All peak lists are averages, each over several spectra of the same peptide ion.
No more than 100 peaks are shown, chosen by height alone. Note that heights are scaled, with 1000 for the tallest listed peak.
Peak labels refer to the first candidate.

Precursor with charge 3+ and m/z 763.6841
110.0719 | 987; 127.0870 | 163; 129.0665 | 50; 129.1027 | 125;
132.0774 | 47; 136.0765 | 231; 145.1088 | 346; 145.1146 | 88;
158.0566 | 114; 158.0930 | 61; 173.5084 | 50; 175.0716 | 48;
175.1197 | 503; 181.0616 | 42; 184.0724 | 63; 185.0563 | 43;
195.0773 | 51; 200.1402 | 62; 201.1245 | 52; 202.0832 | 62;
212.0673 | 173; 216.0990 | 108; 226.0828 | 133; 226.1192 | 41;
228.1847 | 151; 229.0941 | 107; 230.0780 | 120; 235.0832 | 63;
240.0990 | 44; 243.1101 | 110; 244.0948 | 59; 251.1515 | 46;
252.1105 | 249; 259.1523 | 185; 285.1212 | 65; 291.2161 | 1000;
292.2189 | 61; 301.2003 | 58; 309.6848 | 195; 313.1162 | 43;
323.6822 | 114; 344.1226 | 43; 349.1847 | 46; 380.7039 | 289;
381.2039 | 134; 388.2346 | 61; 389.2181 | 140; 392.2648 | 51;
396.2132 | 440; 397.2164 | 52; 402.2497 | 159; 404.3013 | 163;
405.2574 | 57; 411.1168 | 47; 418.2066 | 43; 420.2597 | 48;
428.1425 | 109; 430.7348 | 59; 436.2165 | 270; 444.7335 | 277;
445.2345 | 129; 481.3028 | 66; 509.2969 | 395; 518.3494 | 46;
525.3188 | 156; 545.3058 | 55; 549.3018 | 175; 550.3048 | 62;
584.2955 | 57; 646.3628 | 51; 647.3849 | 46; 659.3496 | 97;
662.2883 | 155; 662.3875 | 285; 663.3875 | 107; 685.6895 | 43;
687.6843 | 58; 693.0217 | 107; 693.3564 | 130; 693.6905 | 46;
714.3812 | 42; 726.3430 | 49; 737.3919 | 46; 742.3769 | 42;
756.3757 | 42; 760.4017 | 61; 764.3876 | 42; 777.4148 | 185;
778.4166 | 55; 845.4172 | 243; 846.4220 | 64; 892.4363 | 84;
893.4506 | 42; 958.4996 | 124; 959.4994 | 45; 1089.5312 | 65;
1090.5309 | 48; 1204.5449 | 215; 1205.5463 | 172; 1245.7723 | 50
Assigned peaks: 110.07 imm. H | 175.12 y1+ | 396.21 b2+ | 509.30 b3+ | 145.11 intact tag | 380.70 b5++ | 662.39 y6+ | 444.73 b6++ | 436.22 y4+ | 252.11 int. HN | 1204.54 y11-H3PO4+ | 259.15 b1+ | 777.41 y7+ | 549.30 y5+ | 1205.55 y11-H3PO4+ M+1 | 381.20 b5++ M+1 | 445.23 b6++ M+1 | 323.68 b4++ | 243.11 int. NQ | 216.10 int. QD-CO | 663.39 y6+ M+1 | 892.44 y8+ | 481.30 a3+ | 1089.53 y10-H3PO4+ | 550.30 y5+ M+1 | 158.09 y1-NH3+ | 760.40 b5+ | 244.09 int. QD | 778.42 y7+ M+1 | 397.22 b2+ M+1 | 201.12 int. LS | 646.36 b4+ | 1090.53 y10-H3PO4+ M+1 | 175.07 int. SS | 251.15 int. HI | 349.18 y3+ | 418.21 y4-H2O+ | 893.45 y8+ M+1
Suggested sequence: (itraq4)-NHIHNQVDS(ph)QDDLLSSSR, 99%
Calculated mass: 2288.0305 Da; Share of listed intensity explained: 52%; Order taken from the database: V7-Q10

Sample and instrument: Species: Plasmodium falciparum. The technique used to fragment the peptides was HCD.